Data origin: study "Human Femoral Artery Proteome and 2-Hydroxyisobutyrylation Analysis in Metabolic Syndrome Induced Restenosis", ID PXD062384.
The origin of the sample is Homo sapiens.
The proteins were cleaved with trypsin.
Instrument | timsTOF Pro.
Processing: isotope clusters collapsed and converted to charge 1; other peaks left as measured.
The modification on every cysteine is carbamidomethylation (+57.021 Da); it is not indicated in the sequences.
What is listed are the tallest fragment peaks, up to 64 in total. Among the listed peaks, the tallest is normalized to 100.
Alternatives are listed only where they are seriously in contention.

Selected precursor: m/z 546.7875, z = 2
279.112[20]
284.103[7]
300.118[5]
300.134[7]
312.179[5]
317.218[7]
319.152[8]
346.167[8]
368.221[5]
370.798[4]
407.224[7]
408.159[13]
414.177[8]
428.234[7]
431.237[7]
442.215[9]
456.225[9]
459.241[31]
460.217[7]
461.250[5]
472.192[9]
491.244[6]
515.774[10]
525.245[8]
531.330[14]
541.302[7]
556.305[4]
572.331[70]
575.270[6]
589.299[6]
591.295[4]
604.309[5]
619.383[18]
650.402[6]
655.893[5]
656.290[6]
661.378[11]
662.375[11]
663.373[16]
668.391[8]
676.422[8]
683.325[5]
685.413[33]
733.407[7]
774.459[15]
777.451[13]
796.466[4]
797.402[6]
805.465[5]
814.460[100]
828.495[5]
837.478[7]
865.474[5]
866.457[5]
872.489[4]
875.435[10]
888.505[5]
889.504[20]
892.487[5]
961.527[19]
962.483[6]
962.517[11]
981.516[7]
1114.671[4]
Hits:
1) MFEILFHR, 0.99
Modified residues: none | Theoretical neutral mass: 1091.5586 Da | Error: +1.7 ppm | Matched intensity: 43% | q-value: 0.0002 | Protein: Zinc finger and BTB domain-containing protein 16 (ZBTB16, Q05516) | Position in protein: 58-65 | Measured neutral mass: 1091.560 Da | Stretches of unproven order: H7-R8
Assigned peaks: 279.112 b_2; 312.179 y_2; 408.159 b_3; 442.215 y_3-NH3; 459.241 y_3; 572.331 y_4; 668.391 y_5-NH3; 685.413 y_5; 814.460 y_6; 961.527 y_7